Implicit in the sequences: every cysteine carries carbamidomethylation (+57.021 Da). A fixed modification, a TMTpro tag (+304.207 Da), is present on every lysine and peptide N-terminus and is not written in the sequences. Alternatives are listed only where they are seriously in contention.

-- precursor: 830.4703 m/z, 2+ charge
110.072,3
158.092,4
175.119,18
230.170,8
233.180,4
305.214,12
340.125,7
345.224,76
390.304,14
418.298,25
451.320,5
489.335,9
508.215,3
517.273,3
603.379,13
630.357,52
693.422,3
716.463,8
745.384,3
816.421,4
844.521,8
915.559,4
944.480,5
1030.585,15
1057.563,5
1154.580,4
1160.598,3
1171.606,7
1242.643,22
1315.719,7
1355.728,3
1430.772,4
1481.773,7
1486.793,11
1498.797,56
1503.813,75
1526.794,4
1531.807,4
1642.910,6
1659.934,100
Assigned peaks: y1 (175.119); y3 (345.224); y5 (517.273); y6 (630.357); y7 (745.384); y8 (816.421); y9 (944.480); y10 (1057.563); y11 (1171.606); y12 (1242.643); b1 (418.298); b2 (489.335); b3 (603.379); b4 (716.463); b5 (844.521); b6 (915.559); b7 (1030.585); b10 (1315.719); y1-NH3 (158.092); y11-NH3 (1154.580); a1 (390.304); parent (1659.934); whole tag (305.214)
Putative IDs:
1) IANLQADLGDGLR	99%
PTMs: only the fixed ones
Calculated mass: 1658.9276 Da
Intensity explained: 67%
Protein: Filamin-A isoform X1 (FLNA, A0A9F2N943)
Protein positions: 71-83
Taxon: Python bivittatus
Measured neutral mass: 1658.926 Da

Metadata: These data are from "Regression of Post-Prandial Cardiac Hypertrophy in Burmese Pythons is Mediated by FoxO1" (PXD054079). Organism of origin: Python bivittatus. Protease used: trypsin. The measurements were made on Q Exactive HF-X. Note that fragments of known charge are reported as if singly charged.